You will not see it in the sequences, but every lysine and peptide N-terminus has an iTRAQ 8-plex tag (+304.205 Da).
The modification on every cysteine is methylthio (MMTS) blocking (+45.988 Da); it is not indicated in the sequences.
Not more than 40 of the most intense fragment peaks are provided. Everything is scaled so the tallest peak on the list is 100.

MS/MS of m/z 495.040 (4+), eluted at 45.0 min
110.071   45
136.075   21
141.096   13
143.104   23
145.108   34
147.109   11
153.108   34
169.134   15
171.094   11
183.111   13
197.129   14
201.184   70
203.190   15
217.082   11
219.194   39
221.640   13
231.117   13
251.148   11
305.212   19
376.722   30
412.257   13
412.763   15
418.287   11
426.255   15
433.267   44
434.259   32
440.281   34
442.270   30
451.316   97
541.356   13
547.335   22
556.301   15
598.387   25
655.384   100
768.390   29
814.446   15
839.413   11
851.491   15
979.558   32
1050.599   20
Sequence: HVNPVQALSEFK (0.99)
Modifications: only the fixed ones | Formula: C76[13C]14H145N23[15N]2O24 | Explained intensity: 49% | Bonds covered: 9 of 11 | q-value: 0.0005 | Protein match: Catenin alpha-1 (CTNNA1, P35221) | Location: 890-901 | Order not fixed by the main ion series: V2-N3, S9-E10
Fragment ions:
ion	m/z
imm H	110.07
PV-CO internal	169.13
PV internal	197.13
SE internal	217.08
b1 2+	221.64
intact tag	305.21
b4 2+	376.72
VQAL internal	412.26
b5 2+	426.26
b1	442.27
y1	451.32
y2	598.39
b3	655.38
y4	814.45
b5	851.49
b6	979.56
b7	1050.60

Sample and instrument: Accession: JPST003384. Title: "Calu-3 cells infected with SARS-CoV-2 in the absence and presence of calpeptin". Species sampled: Homo sapiens. Conditions of this sample: strain: Calu-3; material: cells. The protease used was trypsin. Source instrument: TripleTOF 5600.